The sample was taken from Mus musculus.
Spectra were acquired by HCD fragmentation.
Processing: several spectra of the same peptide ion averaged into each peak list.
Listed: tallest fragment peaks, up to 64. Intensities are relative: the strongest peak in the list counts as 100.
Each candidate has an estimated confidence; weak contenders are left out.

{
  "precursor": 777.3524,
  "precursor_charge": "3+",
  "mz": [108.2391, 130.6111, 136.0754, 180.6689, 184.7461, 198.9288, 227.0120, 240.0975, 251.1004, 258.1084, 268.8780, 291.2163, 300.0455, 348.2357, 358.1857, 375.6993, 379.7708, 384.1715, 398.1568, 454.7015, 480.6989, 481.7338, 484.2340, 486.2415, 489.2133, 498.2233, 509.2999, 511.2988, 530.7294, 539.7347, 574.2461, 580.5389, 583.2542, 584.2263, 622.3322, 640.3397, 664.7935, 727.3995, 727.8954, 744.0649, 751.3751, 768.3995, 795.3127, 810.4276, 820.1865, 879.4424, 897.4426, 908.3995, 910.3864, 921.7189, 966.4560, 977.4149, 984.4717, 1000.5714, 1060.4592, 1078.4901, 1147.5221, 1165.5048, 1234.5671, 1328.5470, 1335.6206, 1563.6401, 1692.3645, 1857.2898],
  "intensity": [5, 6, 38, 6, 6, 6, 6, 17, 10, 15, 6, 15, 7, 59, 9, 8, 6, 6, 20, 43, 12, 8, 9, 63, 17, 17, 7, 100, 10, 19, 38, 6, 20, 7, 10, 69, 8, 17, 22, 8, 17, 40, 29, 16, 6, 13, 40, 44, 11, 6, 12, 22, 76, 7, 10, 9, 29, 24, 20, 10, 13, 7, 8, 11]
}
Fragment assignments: 291.2163 = y(1), 348.2357 = y(2), 511.2988 = y(3), 640.3397 = y(4), 768.3995 = y(5), 897.4426 = y(6), 984.4717 = y(7), 1234.5671 = y(9), 1335.6206 = y(10), 795.3127 = b(6), 908.3995 = b(7), 622.3322 = y(4)-H2O, 751.3751 = y(5)-NH3, 375.6993 = y(5)-H2O++, 966.4560 = y(7)-H2O, 358.1857 = b(3)-H3PO4, 486.2415 = b(4)-H3PO4, 810.4276 = b(7)-H3PO4, 977.4149 = b(8)-H2O, 1165.5048 = b(10)-H2O, 1328.5470 = b(11)-H2O, 240.0975 = EQ-H2O internal, 251.1004 = SY internal, 258.1084 = EQ internal, 136.0754 = immonium Y
Assignment: [iTRAQ4plex]-GSS[Phospho]QPNLSTSYSEQEYGK[iTRAQ4plex], 70%; else [iTRAQ4plex]-GS[Phospho]SQPNLSTSYSEQEYGK[iTRAQ4plex], 30%
Too few site-determining ions to place the modification firmly.
Protein: Epsin-2 (Epn2, Q8CHU3)
Species: Mus musculus